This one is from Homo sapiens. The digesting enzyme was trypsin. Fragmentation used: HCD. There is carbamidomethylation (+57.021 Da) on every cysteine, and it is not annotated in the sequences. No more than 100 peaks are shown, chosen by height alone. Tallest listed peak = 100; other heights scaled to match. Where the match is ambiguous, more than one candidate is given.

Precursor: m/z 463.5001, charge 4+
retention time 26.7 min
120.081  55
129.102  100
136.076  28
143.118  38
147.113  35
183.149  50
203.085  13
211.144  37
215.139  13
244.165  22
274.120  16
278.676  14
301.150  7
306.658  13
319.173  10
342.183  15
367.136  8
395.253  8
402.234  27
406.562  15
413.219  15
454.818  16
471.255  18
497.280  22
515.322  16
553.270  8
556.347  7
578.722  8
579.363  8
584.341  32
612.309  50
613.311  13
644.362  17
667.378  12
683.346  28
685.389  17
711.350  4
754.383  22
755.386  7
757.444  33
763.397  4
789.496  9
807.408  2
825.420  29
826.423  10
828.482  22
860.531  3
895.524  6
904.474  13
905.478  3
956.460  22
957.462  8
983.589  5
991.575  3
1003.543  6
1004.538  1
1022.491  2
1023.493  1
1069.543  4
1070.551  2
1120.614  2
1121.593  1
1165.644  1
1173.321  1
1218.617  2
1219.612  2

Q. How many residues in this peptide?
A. Residue count: 19.

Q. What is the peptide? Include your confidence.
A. GIKGDITPLMAAAN[Deamidated]GGHVK
Confidence in the match: 0.99

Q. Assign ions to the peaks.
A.
* 129.102 = y1-H2O
* 143.118 = a2
* 147.113 = y1
* 274.120 = int(MAA)
* 301.150 = int(KGD)
* 306.658 = y6^2
* 342.183 = int(PLM)
* 367.136 = int(N[Deamidated]GGH)
* 413.219 = int(PLMA)
* 471.255 = b5
* 497.280 = y5
* 556.347 = a6
* 584.341 = b6
* 612.309 = y6
* 613.311 = y6 M+1
* 667.378 = b7-H2O
* 683.346 = y7
* 685.389 = b7
* 754.383 = y8
* 755.386 = y8 M+1
* 825.420 = y9
* 826.423 = y9 M+1
* 895.524 = b9
* 956.460 = y10
* 957.462 = y10 M+1
* 1069.543 = y11
* 1070.551 = y11 M+1

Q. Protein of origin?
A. Ankyrin repeat domain-containing protein 17 (ANKRD17, O75179), residues 297 to 315.